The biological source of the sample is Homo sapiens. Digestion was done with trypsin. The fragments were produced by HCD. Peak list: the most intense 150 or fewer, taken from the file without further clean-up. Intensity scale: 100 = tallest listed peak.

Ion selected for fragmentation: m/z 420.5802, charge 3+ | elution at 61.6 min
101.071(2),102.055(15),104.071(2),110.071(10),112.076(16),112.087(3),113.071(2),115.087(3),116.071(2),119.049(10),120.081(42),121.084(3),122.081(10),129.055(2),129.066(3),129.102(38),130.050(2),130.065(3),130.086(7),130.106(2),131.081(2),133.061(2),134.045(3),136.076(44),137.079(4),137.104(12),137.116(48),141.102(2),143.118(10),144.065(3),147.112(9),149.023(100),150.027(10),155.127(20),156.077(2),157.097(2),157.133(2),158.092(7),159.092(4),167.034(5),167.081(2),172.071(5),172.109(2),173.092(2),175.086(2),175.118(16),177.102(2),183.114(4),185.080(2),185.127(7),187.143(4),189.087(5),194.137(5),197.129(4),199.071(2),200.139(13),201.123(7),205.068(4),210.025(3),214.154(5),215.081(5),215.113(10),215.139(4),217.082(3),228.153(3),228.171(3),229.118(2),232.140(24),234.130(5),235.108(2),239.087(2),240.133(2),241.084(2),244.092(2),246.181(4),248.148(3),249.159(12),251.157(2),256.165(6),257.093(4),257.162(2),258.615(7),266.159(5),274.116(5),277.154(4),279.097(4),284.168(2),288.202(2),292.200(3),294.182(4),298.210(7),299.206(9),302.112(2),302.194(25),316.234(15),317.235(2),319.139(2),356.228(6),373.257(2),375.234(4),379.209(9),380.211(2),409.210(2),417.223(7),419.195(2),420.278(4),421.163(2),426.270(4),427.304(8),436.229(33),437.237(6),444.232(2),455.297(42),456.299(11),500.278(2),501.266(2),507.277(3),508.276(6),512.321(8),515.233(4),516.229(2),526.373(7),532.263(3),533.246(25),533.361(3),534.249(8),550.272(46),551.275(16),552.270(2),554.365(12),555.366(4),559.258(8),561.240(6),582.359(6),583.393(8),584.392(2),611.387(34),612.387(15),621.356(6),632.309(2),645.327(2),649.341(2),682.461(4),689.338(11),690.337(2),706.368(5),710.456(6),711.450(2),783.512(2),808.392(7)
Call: (ac)-GKVKVGVNGFGR
ID confidence: 0.98
Elemental formula: C56H94N18O15
Share of listed intensity explained: 39%
Bond coverage: 8 of 11
Protein match: Glyceraldehyde-3-phosphate dehydrogenase (GAPDH, P04406)
Position in protein: 2-13
Organism: Homo sapiens
Precursor neutral mass: 1258.719 Da
Order not fixed by the main ion series: G1-K4
Assignments:
| m/z | ion |
|---|---|
| 112.087 | Imm-R-NH3 |
| 120.081 | Imm-F |
| 121.084 | Imm-F isotope |
| 158.092 | y1-NH3 |
| 175.118 | y1 |
| 200.139 | a2 |
| 215.113 | y2-NH3 |
| 228.153 | b4++ |
| 232.140 | y2 |
| 256.165 | VGV internal |
| 299.206 | a3 |
| 319.139 | NGF internal |
| 379.209 | y3 |
| 380.211 | y3 isotope |
| 427.304 | a4 |
| 436.229 | y4 |
| 437.237 | y4 isotope |
| 455.297 | b4 |
| 456.299 | b4 isotope |
| 526.373 | a5 |
| 533.246 | y5-NH3 |
| 534.249 | y5-NH3 isotope |
| 550.272 | y5 |
| 551.275 | y5 isotope |
| 554.365 | b5 |
| 555.366 | b5 isotope |
| 583.393 | a6 |
| 584.392 | a6 isotope |
| 611.387 | b6 |
| 612.387 | b6 isotope |
| 632.309 | y6-NH3 |
| 649.341 | y6 |
| 682.461 | a7 |
| 689.338 | y7-NH3 |
| 690.337 | y7-NH3 isotope |
| 706.368 | y7 |
| 710.456 | b7 |